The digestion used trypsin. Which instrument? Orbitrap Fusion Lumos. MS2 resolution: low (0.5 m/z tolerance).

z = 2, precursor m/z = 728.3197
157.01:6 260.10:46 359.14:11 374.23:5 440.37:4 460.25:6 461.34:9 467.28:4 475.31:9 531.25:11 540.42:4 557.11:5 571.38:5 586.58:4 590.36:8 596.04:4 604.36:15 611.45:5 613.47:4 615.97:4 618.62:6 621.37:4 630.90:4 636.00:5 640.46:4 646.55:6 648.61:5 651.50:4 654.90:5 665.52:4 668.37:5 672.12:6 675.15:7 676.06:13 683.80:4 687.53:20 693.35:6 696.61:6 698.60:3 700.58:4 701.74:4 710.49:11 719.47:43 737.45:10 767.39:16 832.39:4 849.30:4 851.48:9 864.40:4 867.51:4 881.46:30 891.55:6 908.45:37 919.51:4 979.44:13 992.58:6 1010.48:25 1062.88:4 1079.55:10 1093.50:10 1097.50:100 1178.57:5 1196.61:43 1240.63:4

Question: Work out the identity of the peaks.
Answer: y(3) +AQR = 374.23, y(4) +S = 461.34, y(5) +E = 590.36, y(6) +F = 737.45, y(7) +N = 851.48, y(8) +G = 908.45, y(9) +A = 979.44, y(10) +N = 1093.50, y(11) +M[Oxidation] = 1240.63, y(8)-NH3 = 891.55, b(4)-NH3 = 460.25, b(5)-NH3 = 531.25, b(8)-NH3 = 849.30, parent-H2O^2 = 719.47

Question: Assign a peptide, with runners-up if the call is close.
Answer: QSM[Oxidation]NAGNFESAQR
Confidence: near certain

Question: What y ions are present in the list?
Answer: y3, y4, y5, y6, y7, y8, y9, y10 and y11.

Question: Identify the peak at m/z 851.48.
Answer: m/z 851.48 corresponds to y(7), i.e. the last 7 residues (NFESAQR), charge 1+.

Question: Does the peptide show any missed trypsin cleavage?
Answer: Missed cleavages: none.